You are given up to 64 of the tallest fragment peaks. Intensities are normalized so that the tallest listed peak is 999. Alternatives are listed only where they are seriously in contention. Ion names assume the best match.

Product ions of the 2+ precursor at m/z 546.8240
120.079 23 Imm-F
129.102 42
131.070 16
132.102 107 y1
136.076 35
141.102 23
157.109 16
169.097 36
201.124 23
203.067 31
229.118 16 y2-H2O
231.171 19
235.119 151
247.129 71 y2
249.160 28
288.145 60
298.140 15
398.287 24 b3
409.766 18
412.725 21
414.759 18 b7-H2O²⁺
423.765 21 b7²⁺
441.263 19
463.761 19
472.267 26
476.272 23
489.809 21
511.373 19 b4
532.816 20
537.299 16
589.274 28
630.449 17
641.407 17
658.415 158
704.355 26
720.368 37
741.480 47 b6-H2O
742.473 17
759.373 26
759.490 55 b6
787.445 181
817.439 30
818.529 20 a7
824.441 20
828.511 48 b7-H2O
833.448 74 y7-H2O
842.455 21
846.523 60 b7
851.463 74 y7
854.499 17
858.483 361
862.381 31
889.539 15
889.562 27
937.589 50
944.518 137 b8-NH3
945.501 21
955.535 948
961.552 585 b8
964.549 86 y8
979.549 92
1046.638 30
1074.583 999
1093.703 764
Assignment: KIRLFTSDL
Assignment confidence: 0.99
Modified residues: none; Elemental formula: C50H85N13O14; Mass error: -0.4 ppm; Intensity explained: 24%; Bonds covered: 7 of 8; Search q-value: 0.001; From protein: Nucleoporin Nup37 (NUP37, Q8NFH4); Residues: 103-111; Neutral mass: 1091.633 Da

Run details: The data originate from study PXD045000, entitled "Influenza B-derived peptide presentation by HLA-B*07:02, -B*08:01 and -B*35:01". Sample species: Homo sapiens. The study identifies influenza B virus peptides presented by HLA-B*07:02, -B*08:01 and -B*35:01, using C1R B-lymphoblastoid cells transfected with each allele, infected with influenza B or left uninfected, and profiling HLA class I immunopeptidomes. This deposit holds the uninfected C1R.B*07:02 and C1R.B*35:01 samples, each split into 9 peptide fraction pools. The analysis was done without digesting the sample with a protease. The mass spectrometer was Q Exactive.